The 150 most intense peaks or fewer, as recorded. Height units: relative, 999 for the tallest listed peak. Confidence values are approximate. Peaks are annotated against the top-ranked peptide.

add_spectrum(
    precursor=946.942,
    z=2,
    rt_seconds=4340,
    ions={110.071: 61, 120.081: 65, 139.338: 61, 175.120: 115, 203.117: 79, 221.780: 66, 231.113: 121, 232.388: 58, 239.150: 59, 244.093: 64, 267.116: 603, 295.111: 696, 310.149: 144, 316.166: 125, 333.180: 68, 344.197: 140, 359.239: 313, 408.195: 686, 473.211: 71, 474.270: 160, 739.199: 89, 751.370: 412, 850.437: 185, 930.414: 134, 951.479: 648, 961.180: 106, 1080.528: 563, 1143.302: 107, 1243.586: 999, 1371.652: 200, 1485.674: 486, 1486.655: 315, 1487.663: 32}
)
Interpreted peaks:
175.120: y1 +R
359.239: y3 +AL
474.270: y4 +D
751.370: y6 +NY
850.437: y7 +V
951.479: y8 +T
1080.528: y9 +E
1243.586: y10 +Y
1371.652: y11 +Q
1485.674: y12 +N
295.111: b2 +M[+15.9949]F
408.195: b3 +L
231.113: b2-64
344.197: b3-64
267.116: a2
120.081: imm F
Hits:
  M[+15.9949]FLNQYETVNYDALR (99%)
Modifications: oxidation on M1; Chemical formula: C84H125N21O27S; Bond coverage: 11 of 14; Taxon: Drosophila melanogaster; Measured neutral mass: 1891.869 Da

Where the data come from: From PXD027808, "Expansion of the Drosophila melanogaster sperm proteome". The specimen is from Drosophila melanogaster. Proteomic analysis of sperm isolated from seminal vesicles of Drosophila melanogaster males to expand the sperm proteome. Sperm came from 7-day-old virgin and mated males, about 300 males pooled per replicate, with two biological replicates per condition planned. Enzymatic digestion was performed using trypsin. Instrument | Q Exactive.